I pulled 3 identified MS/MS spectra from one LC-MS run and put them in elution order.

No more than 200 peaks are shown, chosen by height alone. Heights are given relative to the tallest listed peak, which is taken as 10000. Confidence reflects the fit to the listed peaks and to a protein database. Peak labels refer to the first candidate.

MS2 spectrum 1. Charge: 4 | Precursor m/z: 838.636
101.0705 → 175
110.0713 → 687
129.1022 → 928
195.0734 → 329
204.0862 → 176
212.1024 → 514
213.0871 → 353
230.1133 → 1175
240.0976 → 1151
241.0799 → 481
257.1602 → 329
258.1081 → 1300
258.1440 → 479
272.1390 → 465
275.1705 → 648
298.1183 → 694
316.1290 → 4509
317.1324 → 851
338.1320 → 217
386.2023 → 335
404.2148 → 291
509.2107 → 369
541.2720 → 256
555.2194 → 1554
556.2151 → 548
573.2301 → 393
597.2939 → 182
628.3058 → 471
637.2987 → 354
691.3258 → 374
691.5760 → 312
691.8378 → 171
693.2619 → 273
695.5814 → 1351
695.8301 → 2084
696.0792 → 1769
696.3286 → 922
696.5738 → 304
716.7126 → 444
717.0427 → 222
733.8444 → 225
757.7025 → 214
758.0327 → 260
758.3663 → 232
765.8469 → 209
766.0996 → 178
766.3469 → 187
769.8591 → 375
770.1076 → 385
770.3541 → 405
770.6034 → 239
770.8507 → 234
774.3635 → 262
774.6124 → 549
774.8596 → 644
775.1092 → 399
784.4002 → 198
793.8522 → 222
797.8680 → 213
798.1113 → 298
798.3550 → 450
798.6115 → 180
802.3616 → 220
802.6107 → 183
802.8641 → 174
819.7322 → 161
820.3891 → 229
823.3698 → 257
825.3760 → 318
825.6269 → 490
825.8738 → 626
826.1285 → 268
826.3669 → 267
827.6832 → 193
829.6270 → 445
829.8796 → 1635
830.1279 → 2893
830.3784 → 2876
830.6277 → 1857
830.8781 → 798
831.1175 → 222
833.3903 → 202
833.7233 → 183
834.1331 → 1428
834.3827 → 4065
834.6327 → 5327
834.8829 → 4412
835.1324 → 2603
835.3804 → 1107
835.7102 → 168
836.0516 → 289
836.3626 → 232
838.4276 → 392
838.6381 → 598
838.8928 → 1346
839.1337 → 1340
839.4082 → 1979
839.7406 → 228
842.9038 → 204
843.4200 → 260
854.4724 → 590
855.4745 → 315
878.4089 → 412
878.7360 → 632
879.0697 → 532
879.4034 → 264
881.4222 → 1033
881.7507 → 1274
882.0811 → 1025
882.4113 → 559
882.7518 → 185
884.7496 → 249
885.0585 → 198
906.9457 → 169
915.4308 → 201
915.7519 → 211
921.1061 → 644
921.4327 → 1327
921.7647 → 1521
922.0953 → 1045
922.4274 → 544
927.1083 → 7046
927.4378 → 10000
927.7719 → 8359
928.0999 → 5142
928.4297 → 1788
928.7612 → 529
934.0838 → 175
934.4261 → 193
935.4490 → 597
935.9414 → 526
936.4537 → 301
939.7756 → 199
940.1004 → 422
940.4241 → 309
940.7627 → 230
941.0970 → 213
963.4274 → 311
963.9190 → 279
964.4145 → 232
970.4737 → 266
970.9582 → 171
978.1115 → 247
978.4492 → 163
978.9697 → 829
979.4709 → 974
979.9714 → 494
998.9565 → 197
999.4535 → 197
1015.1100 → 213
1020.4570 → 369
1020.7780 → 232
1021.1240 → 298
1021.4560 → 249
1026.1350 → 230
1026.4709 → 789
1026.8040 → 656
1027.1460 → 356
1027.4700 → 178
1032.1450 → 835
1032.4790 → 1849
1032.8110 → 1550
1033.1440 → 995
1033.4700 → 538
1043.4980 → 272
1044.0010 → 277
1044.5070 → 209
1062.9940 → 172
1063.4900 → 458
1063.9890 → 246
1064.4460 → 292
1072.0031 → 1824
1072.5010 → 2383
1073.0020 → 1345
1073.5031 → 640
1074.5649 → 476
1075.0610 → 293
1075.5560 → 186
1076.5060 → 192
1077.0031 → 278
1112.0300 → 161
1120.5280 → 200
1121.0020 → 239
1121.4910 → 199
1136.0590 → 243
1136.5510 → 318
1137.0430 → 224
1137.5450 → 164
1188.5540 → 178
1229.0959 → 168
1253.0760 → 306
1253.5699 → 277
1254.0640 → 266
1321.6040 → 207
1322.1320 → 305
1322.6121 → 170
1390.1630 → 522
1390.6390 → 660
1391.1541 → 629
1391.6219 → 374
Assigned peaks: 275.1705 = y2, 404.2148 = y3, 541.2720 = y4, 628.3058 = y5, 854.4724 = y7, 842.9038 = y14 2+, 906.9457 = y15 2+, 935.4490 = y16 2+, 978.9697 = y17 2+, 1043.4980 = y18 2+, 1072.0031 = y19 2+, 1136.0590 = y20 2+, 757.7025 = y20 3+, 1321.6040 = y24 2+, 881.4222 = y24 3+, 1390.1630 = y25 2+, 927.1083 = y25 3+, 1032.1450 = y27 3+, 774.3635 = y27 4+, 258.1081 = b2, 573.2301 = b4, 1026.4709 = b27 3+, 129.1022 = y1-H2O, 257.1602 = y2-H2O, 258.1440 = y2-NH3, 386.2023 = y3-H2O, 970.4737 = y17-NH3 2+, 1062.9940 = y19-H2O 2+, 1063.4900 = y19-NH3 2+, 240.0976 = b2-H2O, 241.0799 = b2-NH3, 338.1320 = b3-NH3, 555.2194 = b4-H2O, 693.2619 = b5-NH3, 101.0705 = a1, 230.1133 = a2, 834.1331 = precursor-H2O 4+, 834.3827 = precursor-NH3 4+, 838.6381 = precursor 4+, 316.1290 = int(PW[Dioxidation]), 110.0713 = H immonium, 317.1324 = int(PW[Dioxidation]) iso1, 758.0327 = y20 3+ iso1, 758.3663 = y20 3+ iso2, 774.6124 = y27 4+ iso1, 774.8596 = y27 4+ iso2, 775.1092 = y27 4+ iso3, 834.6327 = precursor-NH3 4+ iso1, 834.8829 = precursor-NH3 4+ iso2, 835.1324 = precursor-NH3 4+ iso3, 838.8928 = precursor 4+ iso1, 855.4745 = y7 iso1, 881.7507 = y24 3+ iso1, 882.0811 = y24 3+ iso2, 882.4113 = y24 3+ iso3, 927.4378 = y25 3+ iso1, 927.7719 = y25 3+ iso2, 928.0999 = y25 3+ iso3, 979.4709 = y17 2+ iso1, 979.9714 = y17 2+ iso2, 1026.8040 = b27 3+ iso1, 1027.1460 = b27 3+ iso2, 1032.4790 = y27 3+ iso1, 1032.8110 = y27 3+ iso2, 1033.1440 = y27 3+ iso3, 1044.0010 = y18 2+ iso1, 1044.5070 = y18 2+ iso2, 1063.9890 = y19-NH3 2+ iso1, 1072.5010 = y19 2+ iso1, 1073.0020 = y19 2+ iso2, 1073.5031 = y19 2+ iso3, 1136.5510 = y20 2+ iso1, 1137.0430 = y20 2+ iso2, 1137.5450 = y20 2+ iso3
Top hit: QEPW[Dioxidation]HGENAKGESGQSTNREQDLLSHEQK
Confidence: 90%
Elemental formula: C137H211N45O54
Theoretical neutral mass: 3350.5148 Da

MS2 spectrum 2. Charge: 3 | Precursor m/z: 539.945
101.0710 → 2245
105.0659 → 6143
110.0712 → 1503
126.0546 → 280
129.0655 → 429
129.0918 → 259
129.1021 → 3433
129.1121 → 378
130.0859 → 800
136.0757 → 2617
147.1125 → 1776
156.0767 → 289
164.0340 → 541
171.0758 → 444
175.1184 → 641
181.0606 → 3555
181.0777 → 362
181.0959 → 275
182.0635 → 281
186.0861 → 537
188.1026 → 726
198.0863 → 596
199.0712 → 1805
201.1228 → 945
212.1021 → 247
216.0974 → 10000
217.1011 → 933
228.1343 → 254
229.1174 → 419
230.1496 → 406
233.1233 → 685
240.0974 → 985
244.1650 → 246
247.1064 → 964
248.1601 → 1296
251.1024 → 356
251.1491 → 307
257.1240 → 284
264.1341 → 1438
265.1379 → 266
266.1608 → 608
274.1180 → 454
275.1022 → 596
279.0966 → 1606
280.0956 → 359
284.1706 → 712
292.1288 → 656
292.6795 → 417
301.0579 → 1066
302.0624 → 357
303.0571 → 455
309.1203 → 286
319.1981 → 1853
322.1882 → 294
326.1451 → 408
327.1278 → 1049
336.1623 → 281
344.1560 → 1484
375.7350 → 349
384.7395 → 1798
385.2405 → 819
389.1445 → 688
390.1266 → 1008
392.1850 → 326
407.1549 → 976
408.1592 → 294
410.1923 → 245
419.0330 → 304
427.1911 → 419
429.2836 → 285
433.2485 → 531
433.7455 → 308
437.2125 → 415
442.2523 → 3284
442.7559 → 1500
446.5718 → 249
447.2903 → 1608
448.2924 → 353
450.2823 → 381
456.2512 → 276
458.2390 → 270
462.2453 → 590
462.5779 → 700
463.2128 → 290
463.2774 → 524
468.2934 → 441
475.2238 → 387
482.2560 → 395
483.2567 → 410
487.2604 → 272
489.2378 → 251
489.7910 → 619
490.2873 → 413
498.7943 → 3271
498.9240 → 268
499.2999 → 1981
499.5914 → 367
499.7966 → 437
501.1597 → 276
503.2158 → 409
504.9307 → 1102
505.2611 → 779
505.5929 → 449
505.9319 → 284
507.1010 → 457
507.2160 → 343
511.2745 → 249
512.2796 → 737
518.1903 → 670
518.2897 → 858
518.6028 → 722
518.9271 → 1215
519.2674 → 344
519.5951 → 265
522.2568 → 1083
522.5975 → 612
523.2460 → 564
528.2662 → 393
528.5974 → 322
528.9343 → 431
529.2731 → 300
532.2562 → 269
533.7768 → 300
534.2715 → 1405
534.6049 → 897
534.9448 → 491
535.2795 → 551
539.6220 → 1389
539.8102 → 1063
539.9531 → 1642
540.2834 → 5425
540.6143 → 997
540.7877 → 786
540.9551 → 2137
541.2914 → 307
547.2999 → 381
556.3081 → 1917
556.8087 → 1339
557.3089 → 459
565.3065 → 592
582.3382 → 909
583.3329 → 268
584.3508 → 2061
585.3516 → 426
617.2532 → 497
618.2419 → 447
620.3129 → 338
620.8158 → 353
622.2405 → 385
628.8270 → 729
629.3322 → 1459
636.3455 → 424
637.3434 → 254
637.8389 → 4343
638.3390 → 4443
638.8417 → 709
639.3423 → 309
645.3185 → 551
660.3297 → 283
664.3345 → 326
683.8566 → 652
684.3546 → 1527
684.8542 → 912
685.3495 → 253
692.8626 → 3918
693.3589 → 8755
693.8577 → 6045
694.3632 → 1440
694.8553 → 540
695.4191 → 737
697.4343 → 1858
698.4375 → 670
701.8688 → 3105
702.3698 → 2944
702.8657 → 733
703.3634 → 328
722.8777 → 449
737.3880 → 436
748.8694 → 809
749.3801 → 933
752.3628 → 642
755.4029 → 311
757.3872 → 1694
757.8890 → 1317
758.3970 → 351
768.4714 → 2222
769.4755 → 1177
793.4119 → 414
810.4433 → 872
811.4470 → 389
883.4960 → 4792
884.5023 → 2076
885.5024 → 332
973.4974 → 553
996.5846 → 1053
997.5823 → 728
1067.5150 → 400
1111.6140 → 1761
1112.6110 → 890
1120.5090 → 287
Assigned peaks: 147.1125 = y1, 248.1601 = y2, 319.1981 = y3, 447.2903 = y4, 584.3508 = y5, 292.6795 = y5 2+, 697.4343 = y6, 768.4714 = y7, 384.7395 = y7 2+, 883.4960 = y8, 442.2523 = y8 2+, 996.5846 = y9, 498.7943 = y9 2+, 1111.6140 = y10, 556.3081 = y10 2+, 637.8389 = y11 2+, 701.8688 = y12 2+, 216.0974 = b2, 344.1560 = b3, 507.2160 = b4, 622.2405 = b5, 129.1021 = y1-H2O, 130.0859 = y1-NH3, 230.1496 = y2-H2O, 429.2836 = y4-H2O, 375.7350 = y7-H2O 2+, 433.2485 = y8-H2O 2+, 489.7910 = y9-H2O 2+, 547.2999 = y10-H2O 2+, 629.3322 = y11-NH3 2+, 692.8626 = y12-H2O 2+, 693.3589 = y12-NH3 2+, 757.3872 = y13-NH3 2+, 198.0863 = b2-H2O, 199.0712 = b2-NH3, 326.1451 = b3-H2O, 327.1278 = b3-NH3, 188.1026 = a2, 534.2715 = precursor-NH3 3+, 201.1228 = int(DL-CO), 229.1174 = int(DL), 251.1024 = int(YD-CO), 251.1491 = int(LH), 257.1240 = int(QQ), 264.1341 = int(QY-CO), 266.1608 = int(HK), 279.0966 = int(YD), 292.1288 = int(QY), 322.1882 = int(ALH), 407.1549 = int(QYD), 437.2125 = int(N[Deamidated]ALH), 450.2823 = int(ALHK), 101.0710 = Q immonium, 110.0712 = H immonium, 136.0757 = Y immonium, 217.1011 = b2 iso1, 265.1379 = int(QY-CO) iso1, 385.2405 = y7 2+ iso1, 408.1592 = int(QYD) iso1, 442.7559 = y8 2+ iso1, 448.2924 = y4 iso1, 499.2999 = y9 2+ iso1, 499.7966 = y9 2+ iso2, 534.6049 = precursor-NH3 3+ iso1, 556.8087 = y10 2+ iso1, 557.3089 = y10 2+ iso2, 585.3516 = y5 iso1, 638.3390 = y11 2+ iso1, 638.8417 = y11 2+ iso2, 639.3423 = y11 2+ iso3, 693.8577 = y12-NH3 2+ iso1, 694.3632 = y12-NH3 2+ iso2, 698.4375 = y6 iso1, 702.3698 = y12 2+ iso1, 702.8657 = y12 2+ iso2, 703.3634 = y12 2+ iso3, 757.8890 = y13-NH3 2+ iso1, 758.3970 = y13-NH3 2+ iso2, 769.4755 = y7 iso1, 884.5023 = y8 iso1, 885.5024 = y8 iso2, 997.5823 = y9 iso1, 1112.6110 = y10 iso1
Top hit: SQQYDLN[Deamidated]ALHKATK
Confidence: 99%
Elemental formula: C70H112N20O24
Theoretical neutral mass: 1616.8158 Da

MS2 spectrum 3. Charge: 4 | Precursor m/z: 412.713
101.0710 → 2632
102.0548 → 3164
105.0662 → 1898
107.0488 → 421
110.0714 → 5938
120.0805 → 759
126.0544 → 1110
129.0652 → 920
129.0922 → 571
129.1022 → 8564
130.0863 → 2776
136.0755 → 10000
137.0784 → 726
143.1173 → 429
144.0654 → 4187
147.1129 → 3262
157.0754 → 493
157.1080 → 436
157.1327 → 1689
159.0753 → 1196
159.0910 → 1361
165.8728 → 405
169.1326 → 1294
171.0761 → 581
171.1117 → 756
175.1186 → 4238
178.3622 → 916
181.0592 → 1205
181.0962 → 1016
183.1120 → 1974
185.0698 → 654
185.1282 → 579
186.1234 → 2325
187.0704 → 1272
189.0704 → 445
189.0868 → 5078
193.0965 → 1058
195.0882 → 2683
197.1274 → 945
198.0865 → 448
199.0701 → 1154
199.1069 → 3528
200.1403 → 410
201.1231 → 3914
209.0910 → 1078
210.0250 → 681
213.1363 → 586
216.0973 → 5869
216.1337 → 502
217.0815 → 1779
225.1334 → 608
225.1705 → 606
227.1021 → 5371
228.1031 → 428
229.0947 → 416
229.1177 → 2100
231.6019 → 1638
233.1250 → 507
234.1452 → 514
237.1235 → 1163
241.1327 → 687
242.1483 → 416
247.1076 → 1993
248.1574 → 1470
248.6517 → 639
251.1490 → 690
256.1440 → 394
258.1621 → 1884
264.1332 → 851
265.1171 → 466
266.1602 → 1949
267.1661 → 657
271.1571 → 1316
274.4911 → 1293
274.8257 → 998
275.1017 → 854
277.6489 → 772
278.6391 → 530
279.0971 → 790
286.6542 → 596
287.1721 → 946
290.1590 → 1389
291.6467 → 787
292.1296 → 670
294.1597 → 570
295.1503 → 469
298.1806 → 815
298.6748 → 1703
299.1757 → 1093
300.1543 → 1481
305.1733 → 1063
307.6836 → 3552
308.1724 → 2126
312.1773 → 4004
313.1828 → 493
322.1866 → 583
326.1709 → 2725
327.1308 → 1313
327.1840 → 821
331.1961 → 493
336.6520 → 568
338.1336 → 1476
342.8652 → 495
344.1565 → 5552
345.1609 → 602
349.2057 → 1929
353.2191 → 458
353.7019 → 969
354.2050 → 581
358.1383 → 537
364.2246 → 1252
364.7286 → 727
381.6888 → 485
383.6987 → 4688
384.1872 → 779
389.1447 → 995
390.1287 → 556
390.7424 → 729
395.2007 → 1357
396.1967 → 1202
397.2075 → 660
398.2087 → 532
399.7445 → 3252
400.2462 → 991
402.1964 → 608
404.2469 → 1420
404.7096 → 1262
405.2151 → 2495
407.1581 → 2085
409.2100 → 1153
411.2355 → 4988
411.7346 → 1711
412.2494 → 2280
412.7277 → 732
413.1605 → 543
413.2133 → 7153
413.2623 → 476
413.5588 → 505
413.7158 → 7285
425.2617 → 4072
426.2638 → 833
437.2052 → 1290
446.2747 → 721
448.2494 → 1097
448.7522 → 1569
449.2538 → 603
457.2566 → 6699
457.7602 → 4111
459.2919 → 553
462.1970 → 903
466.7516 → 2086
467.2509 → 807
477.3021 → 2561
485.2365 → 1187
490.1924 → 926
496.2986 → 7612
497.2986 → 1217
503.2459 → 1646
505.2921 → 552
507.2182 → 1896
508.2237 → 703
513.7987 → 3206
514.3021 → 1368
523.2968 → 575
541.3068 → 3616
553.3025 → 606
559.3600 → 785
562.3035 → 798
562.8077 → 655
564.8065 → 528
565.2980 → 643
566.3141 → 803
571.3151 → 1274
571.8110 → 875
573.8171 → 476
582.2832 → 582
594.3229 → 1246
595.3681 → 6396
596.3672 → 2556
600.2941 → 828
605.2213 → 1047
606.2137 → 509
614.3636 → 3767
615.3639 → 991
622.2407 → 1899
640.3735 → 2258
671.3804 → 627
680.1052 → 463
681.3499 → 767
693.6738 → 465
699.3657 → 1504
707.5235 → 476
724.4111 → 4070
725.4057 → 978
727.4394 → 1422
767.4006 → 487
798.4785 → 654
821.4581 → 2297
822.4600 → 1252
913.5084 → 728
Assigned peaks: 147.1129 = y1, 248.1574 = y2, 349.2057 = y3, 477.3021 = y4, 614.3636 = y5, 307.6836 = y5 2+, 727.4394 = y6, 364.2246 = y6 2+, 798.4785 = y7, 399.7445 = y7 2+, 913.5084 = y8, 457.2566 = y8 2+, 305.1733 = y8 3+, 513.7987 = y9 2+, 342.8652 = y9 3+, 571.3151 = y10 2+, 216.0973 = b2, 344.1565 = b3, 507.2182 = b4, 622.2407 = b5, 129.1022 = y1-H2O, 130.0863 = y1-NH3, 331.1961 = y3-H2O, 459.2919 = y4-H2O, 298.6748 = y5-H2O 2+, 390.7424 = y7-H2O 2+, 448.2494 = y8-H2O 2+, 505.2921 = y9-NH3 2+, 562.3035 = y10-H2O 2+, 198.0865 = b2-H2O, 199.0701 = b2-NH3, 327.1308 = b3-NH3, 490.1924 = b4-NH3, 605.2213 = b5-NH3, 300.1543 = int(LN[Deamidated]A), 322.1866 = int(ALH), 407.1581 = int(QYD), 101.0710 = Q immonium, 110.0714 = H immonium, 136.0755 = Y immonium, 137.0784 = Y immonium iso1, 299.1757 = y5-H2O 2+ iso1, 345.1609 = b3 iso1, 364.7286 = y6 2+ iso1, 400.2462 = y7 2+ iso1, 457.7602 = y8 2+ iso1, 508.2237 = b4 iso1, 514.3021 = y9 2+ iso1, 562.8077 = y10-H2O 2+ iso1, 615.3639 = y5 iso1
Top hit: SQQYDLN[Deamidated]ALHKTTK
Confidence: 99%
Elemental formula: C71H114N20O25
Theoretical neutral mass: 1646.8264 Da

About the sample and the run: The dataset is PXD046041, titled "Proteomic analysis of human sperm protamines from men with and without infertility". The material is from Homo sapiens. The study assesses protamine isoforms and post-translational modifications in human sperm to find how they differ in infertile men with reduced sperm motility or low sperm count. Sperm from fertile normozoospermic men, infertile asthenozoospermic men and infertile oligoasthenoteratozoospermic men were analysed by top-down and bottom-up LC-MS. These bottom-up runs digest gel-isolated protamine bands with trypsin, chymotrypsin or elastase. The sample: material: sperm; extract: acid-extracted protamines, gel bands of protamine 1 and 2. Proteolytic enzyme: trypsin. Acquisition was done on Orbitrap Fusion Lumos.